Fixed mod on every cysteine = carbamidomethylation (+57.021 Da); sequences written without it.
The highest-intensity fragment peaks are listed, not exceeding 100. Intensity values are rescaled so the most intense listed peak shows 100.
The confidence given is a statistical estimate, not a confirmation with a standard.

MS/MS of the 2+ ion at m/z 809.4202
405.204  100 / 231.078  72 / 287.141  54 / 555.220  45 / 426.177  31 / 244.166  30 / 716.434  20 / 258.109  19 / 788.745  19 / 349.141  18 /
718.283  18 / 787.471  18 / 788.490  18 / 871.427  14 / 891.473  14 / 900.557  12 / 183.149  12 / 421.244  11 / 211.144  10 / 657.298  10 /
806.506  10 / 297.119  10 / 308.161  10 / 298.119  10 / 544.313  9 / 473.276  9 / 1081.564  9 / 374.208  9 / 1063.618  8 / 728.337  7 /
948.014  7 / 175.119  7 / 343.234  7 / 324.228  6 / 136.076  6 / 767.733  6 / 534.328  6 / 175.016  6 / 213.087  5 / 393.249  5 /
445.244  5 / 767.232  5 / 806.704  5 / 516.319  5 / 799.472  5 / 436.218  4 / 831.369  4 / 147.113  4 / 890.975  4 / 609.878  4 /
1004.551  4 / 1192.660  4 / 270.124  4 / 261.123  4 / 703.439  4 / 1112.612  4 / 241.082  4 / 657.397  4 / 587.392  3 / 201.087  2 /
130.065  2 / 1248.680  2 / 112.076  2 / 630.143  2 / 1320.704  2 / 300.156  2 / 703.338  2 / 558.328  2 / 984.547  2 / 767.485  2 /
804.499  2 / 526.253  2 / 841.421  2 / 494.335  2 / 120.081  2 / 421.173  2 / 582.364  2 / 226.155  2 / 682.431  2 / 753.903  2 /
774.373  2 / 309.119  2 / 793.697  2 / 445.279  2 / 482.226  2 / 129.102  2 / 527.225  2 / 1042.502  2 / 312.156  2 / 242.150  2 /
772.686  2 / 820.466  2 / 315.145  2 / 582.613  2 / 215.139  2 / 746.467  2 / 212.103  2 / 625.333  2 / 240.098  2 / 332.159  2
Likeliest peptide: [Gln->pyro-Glu]-QWQEYLAPYLVPK
Assignment confidence: firm
PTMs: cyclisation to pyroglutamate on the N-terminus | Theoretical neutral mass: 1616.8239 Da | Bond coverage: 10 of 12 | Protein match: Riboflavin synthase (ribC, Q55532) | Position in protein: 133-145 | Protein's organism: Synechocystis sp. | Precursor neutral mass: 1616.826 Da | Order not shown by the fragments: P8-L10
Identified fragments:
147.113,y1
244.166,y2
343.234,y3
716.434,y6
787.471,y7
900.557,y8
1063.618,y9
1192.660,y10
753.903,y12^2
298.119,b2
426.177,b3
555.220,b4
718.283,b5
831.369,b6
129.102,y1-18
226.155,y2-18
270.124,a2
527.225,a4
332.159,internal-APY
374.208,internal-PYL
421.173,internal-QEY
445.244,internal-YLAP
473.276,internal-PYLV
136.076,immonium Y

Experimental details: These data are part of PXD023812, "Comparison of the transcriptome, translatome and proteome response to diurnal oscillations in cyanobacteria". Taxonomy: Synechocystis sp. PCC 6803 substr. GT-I. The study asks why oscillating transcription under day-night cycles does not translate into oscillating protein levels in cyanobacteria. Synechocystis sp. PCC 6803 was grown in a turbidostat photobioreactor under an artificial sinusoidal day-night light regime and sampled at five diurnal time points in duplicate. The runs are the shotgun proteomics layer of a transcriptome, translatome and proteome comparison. Sample details: strain: PCC 6803 substrain GT-I; material: cells; medium: BG-11; setting: turbidostat photobioreactor, artificial day-night light regime, 7% CO2. Proteolysis: trypsin. Instrument: Q Exactive HF; fragmentation: HCD.